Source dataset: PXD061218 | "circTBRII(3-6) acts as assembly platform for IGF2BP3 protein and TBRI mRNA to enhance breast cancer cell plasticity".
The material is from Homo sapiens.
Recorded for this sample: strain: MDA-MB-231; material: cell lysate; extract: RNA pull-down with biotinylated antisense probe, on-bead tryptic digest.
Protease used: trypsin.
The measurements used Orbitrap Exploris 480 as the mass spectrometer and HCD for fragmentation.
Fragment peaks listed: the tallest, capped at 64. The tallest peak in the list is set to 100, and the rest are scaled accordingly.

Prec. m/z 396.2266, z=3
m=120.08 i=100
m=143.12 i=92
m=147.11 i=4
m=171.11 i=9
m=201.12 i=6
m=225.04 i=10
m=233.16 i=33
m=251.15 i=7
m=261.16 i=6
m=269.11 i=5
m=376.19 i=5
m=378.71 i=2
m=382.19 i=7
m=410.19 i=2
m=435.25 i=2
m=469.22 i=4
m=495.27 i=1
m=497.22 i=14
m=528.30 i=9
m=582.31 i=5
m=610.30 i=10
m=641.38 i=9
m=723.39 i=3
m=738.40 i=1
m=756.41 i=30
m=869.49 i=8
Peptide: GIFLDLMHLK - 99%
Precursor mass error: -0.0 ppm
Backbone bonds with an ion: 6 of 9
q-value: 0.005
Peptide ends: one end was not made by the enzyme
Residues the ladder does not order: G1-I2, M7-L9
Identified fragments: 120.08 Imm-F, 143.12 a2+, 147.11 y1+, 171.11 b2+, 233.16 int(IF-CO), 251.15 int(HL), 261.16 int(IF), 269.11 int(MH), 376.19 int(FLD), 378.71 y6++, 382.19 int(LMH), 435.25 y7++, 495.27 int(LMHL), 497.22 int(DLMH), 528.30 y4+, 641.38 y5+, 738.40 y6-H2O+, 756.41 y6+, 869.49 y7+